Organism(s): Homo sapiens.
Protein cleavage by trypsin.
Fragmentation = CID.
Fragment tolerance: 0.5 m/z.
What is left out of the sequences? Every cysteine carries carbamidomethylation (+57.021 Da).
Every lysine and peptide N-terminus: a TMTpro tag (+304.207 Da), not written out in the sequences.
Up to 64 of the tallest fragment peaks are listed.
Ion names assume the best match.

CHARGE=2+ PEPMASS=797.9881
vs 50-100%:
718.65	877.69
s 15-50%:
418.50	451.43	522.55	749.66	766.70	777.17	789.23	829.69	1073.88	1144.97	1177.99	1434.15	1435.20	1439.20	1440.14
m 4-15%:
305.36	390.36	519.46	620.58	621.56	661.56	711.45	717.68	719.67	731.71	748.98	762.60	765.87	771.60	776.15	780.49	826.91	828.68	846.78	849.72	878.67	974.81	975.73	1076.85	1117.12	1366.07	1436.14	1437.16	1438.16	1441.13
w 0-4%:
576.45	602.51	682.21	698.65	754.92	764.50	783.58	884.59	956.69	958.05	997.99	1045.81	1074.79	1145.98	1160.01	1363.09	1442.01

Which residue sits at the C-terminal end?
Lysine, written K.

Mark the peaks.
390.36 [a1], 418.50 [b1], 451.43 [y1], 519.46 [b2], 522.55 [y2], 602.51 [b3-H2O], 620.58 [b3], 621.56 [y3], 718.65 [y4], 719.67 [y4 13C], 731.71 [b4-H2O], 749.66 [b4], 789.23 [precursor-H2O 2+], 828.68 [y5-H2O], 829.69 [y5-NH3], 846.78 [y5], 849.72 [a5], 877.69 [b5], 878.67 [b5 13C], 956.69 [b6-H2O], 974.81 [b6], 975.73 [y6], 1045.81 [a7], 1073.88 [b7], 1074.79 [b7 13C], 1076.85 [y7], 1144.97 [b8], 1145.98 [b8 13C], 1177.99 [y8]

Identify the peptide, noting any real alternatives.
LTTEQPVAK
How sure: 0.99

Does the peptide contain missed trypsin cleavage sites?
None.

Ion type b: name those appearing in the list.
b1, b2, b3, b4, b5, b6, b7 and b8.